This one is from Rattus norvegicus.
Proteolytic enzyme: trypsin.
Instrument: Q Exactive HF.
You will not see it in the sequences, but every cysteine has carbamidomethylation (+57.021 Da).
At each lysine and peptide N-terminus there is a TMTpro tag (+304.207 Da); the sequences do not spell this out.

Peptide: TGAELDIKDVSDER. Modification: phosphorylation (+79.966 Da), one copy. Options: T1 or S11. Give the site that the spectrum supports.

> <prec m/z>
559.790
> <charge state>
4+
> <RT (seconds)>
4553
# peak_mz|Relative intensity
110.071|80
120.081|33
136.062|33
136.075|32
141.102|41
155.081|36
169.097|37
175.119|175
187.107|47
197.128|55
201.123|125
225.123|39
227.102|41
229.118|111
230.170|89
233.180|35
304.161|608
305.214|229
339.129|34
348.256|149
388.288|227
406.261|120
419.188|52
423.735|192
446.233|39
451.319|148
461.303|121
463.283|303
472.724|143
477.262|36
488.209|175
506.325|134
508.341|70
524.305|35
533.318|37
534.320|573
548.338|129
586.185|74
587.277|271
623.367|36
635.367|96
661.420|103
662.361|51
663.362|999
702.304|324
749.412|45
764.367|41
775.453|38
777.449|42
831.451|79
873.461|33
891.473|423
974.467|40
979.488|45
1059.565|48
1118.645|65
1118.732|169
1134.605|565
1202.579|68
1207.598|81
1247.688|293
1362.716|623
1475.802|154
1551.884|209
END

The modification must be on S11, not on T1, to fit b3 at 534.320, b4 at 663.362 and b6 at 891.473. Modified at S11: TGAELDIKDVS(ph)DER.

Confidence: 0.99
Fragment matches:
ion	m/z
y1	175.119
int LD-CO	201.123
int LD	229.118
y2	304.161
cleaved tag	305.214
b1	406.261
y3	419.188
b2	463.283
y4-H3PO4	488.209
a3	506.325
b3	534.320
int KD	548.338
y4	586.185
y5-H3PO4	587.277
a4	635.367
int DIK	661.420
b4	663.362
y6-H3PO4	702.304
b6-H2O	873.461
b6	891.473
y7-H3PO4	1134.605
y8-H3PO4	1247.688
y9-H3PO4	1362.716
y10-H3PO4	1475.802
b9	1551.884